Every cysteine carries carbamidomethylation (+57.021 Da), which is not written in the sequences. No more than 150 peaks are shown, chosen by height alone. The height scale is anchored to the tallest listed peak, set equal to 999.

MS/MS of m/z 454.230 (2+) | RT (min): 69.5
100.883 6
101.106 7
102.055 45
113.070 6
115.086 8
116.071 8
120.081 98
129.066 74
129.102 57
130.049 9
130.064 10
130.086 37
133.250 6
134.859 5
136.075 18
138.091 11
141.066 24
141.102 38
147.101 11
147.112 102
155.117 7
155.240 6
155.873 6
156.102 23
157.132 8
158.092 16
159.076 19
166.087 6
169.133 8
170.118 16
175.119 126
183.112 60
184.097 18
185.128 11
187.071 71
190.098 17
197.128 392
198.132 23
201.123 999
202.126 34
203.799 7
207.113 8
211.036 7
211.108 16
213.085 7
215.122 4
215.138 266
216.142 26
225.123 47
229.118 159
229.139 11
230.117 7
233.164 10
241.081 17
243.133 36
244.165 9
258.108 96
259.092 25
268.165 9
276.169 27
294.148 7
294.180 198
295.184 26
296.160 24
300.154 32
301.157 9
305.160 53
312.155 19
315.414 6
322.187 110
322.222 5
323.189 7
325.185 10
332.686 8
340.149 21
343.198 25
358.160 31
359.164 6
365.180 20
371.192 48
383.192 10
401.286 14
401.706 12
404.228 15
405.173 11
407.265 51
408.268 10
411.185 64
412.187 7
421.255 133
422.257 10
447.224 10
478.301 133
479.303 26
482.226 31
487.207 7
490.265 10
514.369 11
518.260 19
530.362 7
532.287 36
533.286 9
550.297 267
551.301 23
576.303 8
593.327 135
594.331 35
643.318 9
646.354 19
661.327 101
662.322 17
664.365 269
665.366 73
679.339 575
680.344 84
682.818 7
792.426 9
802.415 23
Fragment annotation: 175.119 [y1+], 322.187 [y2+], 421.255 [y3+], 550.297 [y4+], 679.339 [y5+], 792.426 [y6+], 229.118 [b2+], 358.160 [b3+], 487.207 [b4+], 158.092 [y1-NH3+], 305.160 [y2-NH3+], 404.228 [y3-NH3+], 532.287 [y4-H2O+], 661.327 [y5-H2O+], 211.108 [b2-H2O+], 340.149 [b3-H2O+], 201.123 [a2+], 241.081 [int(EE-H2O)], 259.092 [int(EE)], 102.055 [imm. E], 120.081 [imm. F], 202.126 [a2+ isotope], 323.189 [y2+ isotope], 359.164 [b3+ isotope], 422.257 [y3+ isotope], 533.286 [y4-H2O+ isotope], 551.301 [y4+ isotope], 680.344 [y5+ isotope]
Likeliest peptide: DLEEVFR
Assignment confidence: 98%
Lower-ranked matches: -
Elemental formula: C40H62N10O14 | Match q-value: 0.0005 | Protein: L-rhamnose mutarotase (MARPO_0031s0143, A0A2R6X7V2) | Position in protein: 193-199 | Protein's organism: Marchantia polymorpha | Observed mass: 906.445 Da | Residues whose order the peaks leave open: none
Probable second peptide in the scan: EIADALFK (2+), giving 147.112 [y1+], 243.133 [b2+], 294.180 [y2+], 407.265 [y3+], 478.301 [y4+], 593.327 [y5+], 664.365 [y6+]

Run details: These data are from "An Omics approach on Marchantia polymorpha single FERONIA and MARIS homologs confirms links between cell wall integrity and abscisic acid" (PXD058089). The sample was sourced from Marchantia polymorpha. Recorded for this sample: run type: fraction series; material: thallus with rhizoids; pooled conditions: Tak-1, Tak-2, Mpfer-1, Mpmri-1; extract: strong cation exchange fractionation; fraction: SCX fraction 5. enzyme=trypsin. MS instrument: Q Exactive Plus | fragmentation: HCD.